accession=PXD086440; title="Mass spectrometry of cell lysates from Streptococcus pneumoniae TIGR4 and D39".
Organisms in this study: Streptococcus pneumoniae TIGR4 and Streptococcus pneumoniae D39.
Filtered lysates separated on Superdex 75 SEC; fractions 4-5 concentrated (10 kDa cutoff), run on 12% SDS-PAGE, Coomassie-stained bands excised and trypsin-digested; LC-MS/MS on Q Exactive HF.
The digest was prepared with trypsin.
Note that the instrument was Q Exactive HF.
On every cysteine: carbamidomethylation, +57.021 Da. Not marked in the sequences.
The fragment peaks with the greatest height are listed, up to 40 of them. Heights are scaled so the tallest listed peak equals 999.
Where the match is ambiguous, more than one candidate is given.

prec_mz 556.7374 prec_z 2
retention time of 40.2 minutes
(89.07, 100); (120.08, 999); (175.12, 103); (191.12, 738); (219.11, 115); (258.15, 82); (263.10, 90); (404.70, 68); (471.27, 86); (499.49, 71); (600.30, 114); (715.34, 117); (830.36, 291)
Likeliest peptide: AFDDENVM[Oxidation]R (prob. 0.90)
PTMs: oxidation on M8 | Elemental formula: C45H69N13O18S | Bonds covered: 2 of 8 | Order not shown by the fragments: A1-F2, D3-M8
What each peak is:
120.08  F immonium
175.12  y1
191.12  a2
219.11  b2
263.10  internal FD
471.27  y4-CH4SO
715.34  y6-CH4SO